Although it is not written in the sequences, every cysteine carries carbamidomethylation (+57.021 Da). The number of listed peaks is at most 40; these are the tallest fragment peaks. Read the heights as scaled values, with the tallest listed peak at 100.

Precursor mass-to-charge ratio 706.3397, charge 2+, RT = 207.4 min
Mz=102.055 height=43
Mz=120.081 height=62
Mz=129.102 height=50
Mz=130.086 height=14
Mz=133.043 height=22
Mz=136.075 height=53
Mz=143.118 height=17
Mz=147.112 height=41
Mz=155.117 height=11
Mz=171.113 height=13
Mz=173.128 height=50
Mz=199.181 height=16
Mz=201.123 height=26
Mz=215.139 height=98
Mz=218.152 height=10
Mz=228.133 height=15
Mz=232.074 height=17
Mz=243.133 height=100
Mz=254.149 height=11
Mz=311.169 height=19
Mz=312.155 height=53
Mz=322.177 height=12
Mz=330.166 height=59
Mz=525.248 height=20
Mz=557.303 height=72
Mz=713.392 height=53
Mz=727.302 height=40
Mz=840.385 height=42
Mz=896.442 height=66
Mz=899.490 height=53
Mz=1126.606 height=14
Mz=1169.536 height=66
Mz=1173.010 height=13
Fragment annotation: 147.11 is y1 +K | 218.15 is y2 +A | 525.25 is y4 +CF | 727.30 is y6 +SD | 840.39 is y7 +L | 1169.54 is y10 +SLE | 243.13 is b2 +IE | 330.17 is b3 +S | 129.10 is y1-H2O | 130.09 is y1-NH3 | 201.12 is y2-NH3 | 312.16 is b3-H2O | 215.14 is a2 | 102.06 is E immonium | 120.08 is F immonium | 133.04 is C(cam) immonium
Leading candidate: IESLELSDCFAK
Confidence: 0.99
Modifications: only the fixed ones | Molecular formula: C61H98N14O22S | Precursor error: -3.7 ppm | Protein match: Uncharacterized protein (TRIADDRAFT_64182, B3S4P9) | Residues: 71-82 | Neutral mass: 1410.665 Da

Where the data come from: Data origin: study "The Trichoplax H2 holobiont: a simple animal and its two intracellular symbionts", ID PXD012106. The origin of the sample is Trichoplax sp. H2. Digestion of the proteins employed trypsin. Setup: Q Exactive, HCD.